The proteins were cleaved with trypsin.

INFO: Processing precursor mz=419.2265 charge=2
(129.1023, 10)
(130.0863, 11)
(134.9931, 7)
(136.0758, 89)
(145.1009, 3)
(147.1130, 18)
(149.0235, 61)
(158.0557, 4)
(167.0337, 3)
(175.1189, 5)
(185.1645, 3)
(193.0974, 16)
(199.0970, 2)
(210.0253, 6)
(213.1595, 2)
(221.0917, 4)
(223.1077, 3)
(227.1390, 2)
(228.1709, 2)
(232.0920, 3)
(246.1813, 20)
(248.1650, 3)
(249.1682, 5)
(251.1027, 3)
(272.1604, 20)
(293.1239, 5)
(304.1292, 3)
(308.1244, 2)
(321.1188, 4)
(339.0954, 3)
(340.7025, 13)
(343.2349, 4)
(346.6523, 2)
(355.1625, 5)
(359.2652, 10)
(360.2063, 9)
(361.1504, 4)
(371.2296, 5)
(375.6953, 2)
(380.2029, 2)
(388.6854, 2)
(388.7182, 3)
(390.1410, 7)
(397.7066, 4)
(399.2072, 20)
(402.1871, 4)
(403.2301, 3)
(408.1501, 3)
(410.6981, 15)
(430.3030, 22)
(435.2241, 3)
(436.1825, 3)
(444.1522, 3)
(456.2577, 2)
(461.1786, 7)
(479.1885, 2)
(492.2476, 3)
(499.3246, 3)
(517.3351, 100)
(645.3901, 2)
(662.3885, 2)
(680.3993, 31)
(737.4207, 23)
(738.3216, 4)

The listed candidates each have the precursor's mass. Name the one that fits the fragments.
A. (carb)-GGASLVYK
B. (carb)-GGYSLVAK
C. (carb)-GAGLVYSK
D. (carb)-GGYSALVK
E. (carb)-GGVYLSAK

D, which is (carb)-GGYSALVK.

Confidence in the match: 90%
Annotated peaks: {"517.3351": "y5", "136.0758": "immonium Y", "680.3993": "y6", "737.4207": "y7", "430.3030": "y4", "246.1813": "y2", "272.1604": "internal-SAL", "147.1130": "y1", "193.0974": "internal-GY-28", "340.7025": "y6^2", "130.0863": "y1-17", "129.1023": "y1-18", "359.2652": "y3", "360.2063": "y7-18^2", "390.1410": "b4-18", "461.1786": "b5-18", "293.1239": "a3", "371.2296": "internal-SALV", "158.0557": "b2", "321.1188": "b3", "221.0917": "internal-GY", "251.1027": "internal-YS", "435.2241": "internal-YSAL", "223.1077": "internal-YS-28", "499.3246": "y5-18", "185.1645": "internal-LV-28", "408.1501": "b4", "213.1595": "internal-LV", "662.3885": "y6-18", "228.1709": "y2-18", "308.1244": "internal-GYS", "479.1885": "b5"}